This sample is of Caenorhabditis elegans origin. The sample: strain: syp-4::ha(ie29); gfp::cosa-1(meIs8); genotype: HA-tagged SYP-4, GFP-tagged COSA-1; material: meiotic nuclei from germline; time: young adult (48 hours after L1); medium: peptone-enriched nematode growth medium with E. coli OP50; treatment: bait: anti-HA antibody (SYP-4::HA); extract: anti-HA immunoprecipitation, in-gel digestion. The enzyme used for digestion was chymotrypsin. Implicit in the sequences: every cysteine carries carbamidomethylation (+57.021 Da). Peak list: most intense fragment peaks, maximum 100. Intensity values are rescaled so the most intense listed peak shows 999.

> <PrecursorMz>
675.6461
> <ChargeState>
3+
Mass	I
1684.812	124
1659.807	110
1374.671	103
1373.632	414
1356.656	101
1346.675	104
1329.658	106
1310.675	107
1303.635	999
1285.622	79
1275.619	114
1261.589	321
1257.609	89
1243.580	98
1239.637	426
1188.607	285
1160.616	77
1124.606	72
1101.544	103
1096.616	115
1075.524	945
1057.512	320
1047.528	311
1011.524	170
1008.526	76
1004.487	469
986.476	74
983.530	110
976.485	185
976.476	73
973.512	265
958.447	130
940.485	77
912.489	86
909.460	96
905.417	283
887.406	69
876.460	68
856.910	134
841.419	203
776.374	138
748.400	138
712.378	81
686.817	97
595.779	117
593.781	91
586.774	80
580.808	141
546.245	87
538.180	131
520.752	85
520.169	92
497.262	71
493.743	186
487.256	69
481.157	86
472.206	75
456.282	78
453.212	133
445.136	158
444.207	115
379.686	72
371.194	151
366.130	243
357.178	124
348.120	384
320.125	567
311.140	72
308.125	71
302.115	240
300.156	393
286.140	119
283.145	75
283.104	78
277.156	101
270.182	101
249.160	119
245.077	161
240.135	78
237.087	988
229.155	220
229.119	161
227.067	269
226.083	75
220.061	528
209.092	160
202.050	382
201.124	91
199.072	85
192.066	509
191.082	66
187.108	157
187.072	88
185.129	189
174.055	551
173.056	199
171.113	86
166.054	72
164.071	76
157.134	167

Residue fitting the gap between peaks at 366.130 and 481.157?
Subtraction gives 115.027, which matches the residue mass of aspartate (D) (115.027).

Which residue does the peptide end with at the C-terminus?
The residue is tryptophan (W).

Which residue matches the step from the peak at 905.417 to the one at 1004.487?
The peaks are 99.070 apart, matching valine (V) with residue mass 99.068.

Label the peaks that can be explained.
1303.635: b11
237.087: y1
1075.524: b9
1004.487: b8
1239.637: b11-CH4SO
300.156: internal-EVA
348.120: y2-H2O
1057.512: b9-H2O
1047.528: a9
1188.607: b10
905.417: b7
366.130: y2
841.419: b7-CH4SO
493.743: b8-H2O^2+
976.485: a8
1011.524: b9-CH4SO
371.194: internal-AIDA
776.374: b6
453.212: b7^2+
538.180: y4
357.178: internal-QEV
286.140: internal-LGD
444.207: b7-H2O^2+
1659.807: b15
1310.675: b12-CH4SO
1346.675: a12
1374.671: b12
1356.656: b12-H2O
520.169: y4-H2O
481.157: y3
712.378: b6-CH4SO
1285.622: b11-H2O
240.135: b2-H2O
1160.616: a10
940.485: b8-CH4SO
986.476: b8-H2O
379.686: b6-H2O^2+
1124.606: b10-CH4SO
887.406: b7-H2O

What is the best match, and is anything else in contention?
EKRM(ox)SQEVAIDALGDEW(diox) [probable, 90%]

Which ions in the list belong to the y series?
y1, y2, y3 and y4.

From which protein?
Small ribosomal subunit protein eS6 (rps-6, Q9NEN6), residues 29 to 45.

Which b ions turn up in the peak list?
b6, b7, b8, b9, b10, b11, b12 and b15.

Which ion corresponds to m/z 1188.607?
m/z 1188.607 = b10; the first 10 residues (EKRMSQEVAI), charge 1+.